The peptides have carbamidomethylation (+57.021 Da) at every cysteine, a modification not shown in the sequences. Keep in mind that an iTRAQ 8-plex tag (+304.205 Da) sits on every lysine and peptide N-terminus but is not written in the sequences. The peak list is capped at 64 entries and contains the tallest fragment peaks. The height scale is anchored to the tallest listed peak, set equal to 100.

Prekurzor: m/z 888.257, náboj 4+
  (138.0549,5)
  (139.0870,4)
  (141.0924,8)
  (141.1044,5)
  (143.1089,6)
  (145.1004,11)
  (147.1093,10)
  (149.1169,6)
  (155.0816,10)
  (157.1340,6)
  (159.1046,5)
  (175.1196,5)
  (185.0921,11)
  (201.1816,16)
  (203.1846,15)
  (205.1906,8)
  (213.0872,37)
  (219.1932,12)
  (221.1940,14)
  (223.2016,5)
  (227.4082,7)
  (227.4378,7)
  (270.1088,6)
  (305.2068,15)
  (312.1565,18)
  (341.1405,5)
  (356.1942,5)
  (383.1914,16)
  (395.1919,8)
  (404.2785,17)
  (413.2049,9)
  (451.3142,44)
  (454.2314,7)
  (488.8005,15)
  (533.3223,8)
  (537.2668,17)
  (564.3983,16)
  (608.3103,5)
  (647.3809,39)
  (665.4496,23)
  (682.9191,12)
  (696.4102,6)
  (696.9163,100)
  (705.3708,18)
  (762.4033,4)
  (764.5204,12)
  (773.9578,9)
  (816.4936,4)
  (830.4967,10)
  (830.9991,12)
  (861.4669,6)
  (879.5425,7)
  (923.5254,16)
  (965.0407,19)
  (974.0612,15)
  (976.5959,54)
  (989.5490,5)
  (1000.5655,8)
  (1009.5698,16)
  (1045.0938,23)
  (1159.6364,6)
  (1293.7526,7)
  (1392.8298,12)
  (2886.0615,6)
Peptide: VEGDGVKVPGIDATAALDTGVPDVTLK
Probability: 99%
PTMs: only the fixed ones | Monoisotopic mass: 3549.0070 Da | Backbone bonds with an ion: 19 of 26 | Protein match: AHNAK nucleoprotein (AHNAK, A0A452EQJ4) | Position in protein: 4880-4906 | Species: Capra hircus | Observed mass: 3548.999 Da
Peak assignments: 155.0816 (int(PG)); 185.0921 (int(PD-CO)); 213.0872 (int(PD)); 312.1565 (int(VPD)); 383.1914 (int(PGID)); 404.2785 (b1); 413.2049 (int(PDVT)); 451.3142 (y1); 454.2314 (int(PGIDA)); 488.8005 (y6++); 533.3223 (b2); 564.3983 (y2); 647.3809 (b7++); 665.4496 (y3); 696.9163 (b8++); 705.3708 (b4); 762.4033 (b5); 764.5204 (y4); 773.9578 (b10++); 830.4967 (b11++); 830.9991 (b11++ M+1); 861.4669 (b6); 879.5425 (y5); 923.5254 (b13++); 965.0407 (b14-H2O++); 974.0612 (b14++); 976.5959 (y6); 1000.5655 (b15-H2O++); 1009.5698 (b15++); 1045.0938 (b16++); 1293.7526 (b7); 1392.8298 (b8)

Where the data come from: Taxonomy: Capra hircus. Sample conditions: strain: Anhui white goat; material: ovary; itraq mix: prepubertal and pubertal ovaries. The proteins underwent trypsin digestion. MS/MS acquired on Q Exactive HF.